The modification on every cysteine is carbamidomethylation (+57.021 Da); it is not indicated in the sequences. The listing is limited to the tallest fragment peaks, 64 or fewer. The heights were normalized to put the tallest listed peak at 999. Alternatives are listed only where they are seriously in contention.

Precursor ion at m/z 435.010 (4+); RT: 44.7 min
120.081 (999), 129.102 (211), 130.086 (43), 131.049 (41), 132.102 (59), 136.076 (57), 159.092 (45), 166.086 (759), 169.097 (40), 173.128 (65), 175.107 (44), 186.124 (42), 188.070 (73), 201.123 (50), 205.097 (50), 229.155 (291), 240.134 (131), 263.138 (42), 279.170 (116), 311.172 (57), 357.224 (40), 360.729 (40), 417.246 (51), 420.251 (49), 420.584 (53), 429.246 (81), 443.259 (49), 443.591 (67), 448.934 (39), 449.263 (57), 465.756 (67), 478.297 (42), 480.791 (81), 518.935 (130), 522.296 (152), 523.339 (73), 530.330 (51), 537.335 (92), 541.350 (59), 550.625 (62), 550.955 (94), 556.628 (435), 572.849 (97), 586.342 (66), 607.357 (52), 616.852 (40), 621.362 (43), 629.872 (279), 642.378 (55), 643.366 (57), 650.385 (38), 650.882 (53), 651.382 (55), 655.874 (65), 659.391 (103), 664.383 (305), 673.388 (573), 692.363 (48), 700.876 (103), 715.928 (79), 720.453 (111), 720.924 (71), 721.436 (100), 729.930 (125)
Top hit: SIRAIKGPHLANSILF
Reliability: 99%
Close rivals: none found
Modifications: none
Calculated monoisotopic mass: 1736.0097 Da
Share of listed intensity explained: 53%
From protein: Guanine nucleotide-binding protein-like 3 (GNL3, Q9BVP2)
Protein positions: 439-454
Neutral mass: 1736.011 Da
Cleavage: one end was not made by the enzyme
Fragment ions:
120.081  immonium F
166.086  y1+
173.128  a2+
186.124  int. KG
201.123  b2+
279.170  y2+
357.224  b3+
420.251  b12+++
420.584  b12+++ iso1
449.263  b13+++
480.791  b9++
523.339  b5-H2O+
537.335  b10++
541.350  b5+
572.849  b11++
621.362  b12-NH3++
629.872  b12++
664.383  b13-H2O++
673.388  b13++
720.924  b14-H2O++
729.930  b14++

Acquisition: The sample material stems from Homo sapiens. The study asks whether arginines in the RG-rich regions of the human RNA-binding protein PRRC2B are methylated. HA-tagged PRRC2B was immunoprecipitated from transfected HEK 293T cells, digested with chymotrypsin and analysed by LC-MS/MS to map methylated arginines. Experimental condition: strain: HEK 293T; extract: chymotrypsin digest. The proteins had been digested by chymotrypsin. Acquisition details: instrument Q Exactive, fragmentation HCD.